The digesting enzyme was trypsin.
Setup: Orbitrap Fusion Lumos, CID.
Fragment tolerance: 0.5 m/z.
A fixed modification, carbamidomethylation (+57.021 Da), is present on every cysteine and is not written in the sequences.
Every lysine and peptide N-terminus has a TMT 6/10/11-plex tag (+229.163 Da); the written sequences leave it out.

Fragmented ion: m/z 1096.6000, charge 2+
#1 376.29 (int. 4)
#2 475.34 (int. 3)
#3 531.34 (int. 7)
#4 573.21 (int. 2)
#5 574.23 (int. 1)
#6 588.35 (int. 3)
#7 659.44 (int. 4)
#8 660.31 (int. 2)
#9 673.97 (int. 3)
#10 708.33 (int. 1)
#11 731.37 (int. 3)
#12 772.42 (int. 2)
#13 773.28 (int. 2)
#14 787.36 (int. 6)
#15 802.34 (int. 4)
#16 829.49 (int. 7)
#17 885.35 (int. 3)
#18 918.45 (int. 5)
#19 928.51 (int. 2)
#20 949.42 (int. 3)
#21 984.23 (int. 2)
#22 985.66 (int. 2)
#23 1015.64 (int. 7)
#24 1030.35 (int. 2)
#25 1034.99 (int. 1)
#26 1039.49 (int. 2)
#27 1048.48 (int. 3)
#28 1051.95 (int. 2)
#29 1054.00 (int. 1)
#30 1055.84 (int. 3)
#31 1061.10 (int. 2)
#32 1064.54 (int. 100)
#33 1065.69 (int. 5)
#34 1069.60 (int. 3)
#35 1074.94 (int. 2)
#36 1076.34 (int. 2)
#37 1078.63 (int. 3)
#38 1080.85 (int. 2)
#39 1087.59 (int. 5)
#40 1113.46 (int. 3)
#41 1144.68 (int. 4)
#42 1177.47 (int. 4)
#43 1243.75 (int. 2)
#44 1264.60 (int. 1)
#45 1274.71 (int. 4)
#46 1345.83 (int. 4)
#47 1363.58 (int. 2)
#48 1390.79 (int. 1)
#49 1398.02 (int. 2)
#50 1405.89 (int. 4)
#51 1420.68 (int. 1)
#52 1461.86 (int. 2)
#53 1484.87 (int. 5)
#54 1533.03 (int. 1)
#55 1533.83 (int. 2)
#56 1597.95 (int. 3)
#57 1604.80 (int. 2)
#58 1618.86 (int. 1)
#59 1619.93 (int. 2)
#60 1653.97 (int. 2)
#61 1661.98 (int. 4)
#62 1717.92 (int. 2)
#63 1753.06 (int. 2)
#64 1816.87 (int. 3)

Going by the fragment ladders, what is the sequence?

Charge 2+ and m/z 1096.6000 put the neutral mass of the precursor at 2191.185 Da.

Take water plus a proton (19.018) as the start and read the y series from the C-terminus:
y1 376.29: +357.27 = K(+229.16)
y2 475.34: +99.05 = V
y3 588.35: +113.01 = L/I
y4 659.44: +71.09 = A
y6 829.49: +170.05 = a gap that fits A + V, or G + L/I (order open)
y7 928.51: +99.02 = V
y8 1015.64: +87.13 = S
y9 1144.68: +129.04 = E
y10 1243.75: +99.07 = V
y? 1661.98: +418.23 = a gap of unknown composition
Subtract the last y ion from the whole peptide (MH+): 530.21 = a gap that fits D + W, after taking off the terminal +229.16 (order open)

b-ion series, N-terminus onward, starting at 1.007 (a proton):
b? 531.34: +530.33 = a gap that fits D + W, after taking off the terminal +229.16 (order open)
b? 660.31: +128.97 = E
b? 802.34: +142.03 = possibly A + A
b? 949.42: +147.08 = possibly F, or M(+15.99)
b? 1048.48: +99.06 = V
b? 1177.47: +128.99 = E
b? 1363.58: +186.11 = a gap that fits W, or A + D, or E + G, or S + V (order open)
b? 1717.92: +354.34 = a gap of unknown composition
b? 1816.87: +98.95 = V
(MH+ - H2O) less the final b ion: 357.31 = K(+229.16)

That gives <gap 530.33>E<gap 142.03><gap 147.08>VESV<gap 170.05>ALVK; these steps do not settle the rest. L is written for L/I.

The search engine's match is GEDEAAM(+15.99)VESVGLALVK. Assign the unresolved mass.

(+229.16)-GED weighs 530.254, for the gap of 530.33.
AA weighs 142.074, for the gap of 142.03.
M(+15.99) weighs 147.035, for the gap of 147.08.
GL weighs 170.106, for the gap of 170.05.
Calculated mass 2191.181 Da; observed 2191.185 Da.

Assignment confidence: 0.99
Annotation: 376.29 y(1) | 475.34 y(2) | 588.35 y(3) | 659.44 y(4) | 829.49 y(6) | 928.51 y(7) | 1015.64 y(8) | 1144.68 y(9) | 1243.75 y(10) | 1661.98 y(14) | 531.34 b(3) | 660.31 b(4) | 802.34 b(6) | 949.42 b(7) | 1048.48 b(8) | 1177.47 b(9) | 1363.58 b(11) | 1717.92 b(15) | 1816.87 b(16) | 1087.59 precursor-H2O^2+